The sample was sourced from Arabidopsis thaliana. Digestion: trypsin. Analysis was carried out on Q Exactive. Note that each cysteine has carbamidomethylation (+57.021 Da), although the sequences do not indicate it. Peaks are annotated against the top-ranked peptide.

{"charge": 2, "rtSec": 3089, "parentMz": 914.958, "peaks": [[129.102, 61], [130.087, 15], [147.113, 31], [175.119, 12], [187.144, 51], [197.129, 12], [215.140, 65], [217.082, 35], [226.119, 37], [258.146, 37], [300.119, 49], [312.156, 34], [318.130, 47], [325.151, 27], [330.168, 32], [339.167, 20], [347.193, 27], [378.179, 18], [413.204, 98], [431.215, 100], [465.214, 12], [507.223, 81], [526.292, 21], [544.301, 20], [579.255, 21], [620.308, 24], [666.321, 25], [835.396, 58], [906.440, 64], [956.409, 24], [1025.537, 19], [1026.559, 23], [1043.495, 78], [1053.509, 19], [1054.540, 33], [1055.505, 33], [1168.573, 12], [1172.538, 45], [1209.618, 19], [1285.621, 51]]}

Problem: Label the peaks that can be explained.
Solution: 147.113 [y1 +K], 347.193 [y3 +AE], 507.223 [y4 +C], 620.308 [y5 +I], 835.396 [y7 +SQ], 906.440 [y8 +A], 1043.495 [y9 +H], 1172.538 [y10 +E], 1285.621 [y11 +L], 215.140 [b2 +IT], 330.168 [b3 +D], 431.215 [b4 +T], 544.301 [b5 +I], 1209.618 [b11], 129.102 [y1-H2O], 130.087 [y1-NH3], 258.146 [y2-H2O], 197.129 [b2-H2O], 312.156 [b3-H2O], 413.204 [b4-H2O], 526.292 [b5-H2O], 187.144 [a2], 217.082 [int TD], 300.119 [int TDT-H2O], 318.130 [int TDT]

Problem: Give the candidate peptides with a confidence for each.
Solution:
- ITDTILEHASQICAEK (confidence 99%)

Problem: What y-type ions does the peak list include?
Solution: y1, y3, y4, y5, y7, y8, y9, y10 and y11.

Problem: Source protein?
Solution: F21M12.12 protein (F21M12.12, O04495), residues 86 to 101 (shared; other genes: 1).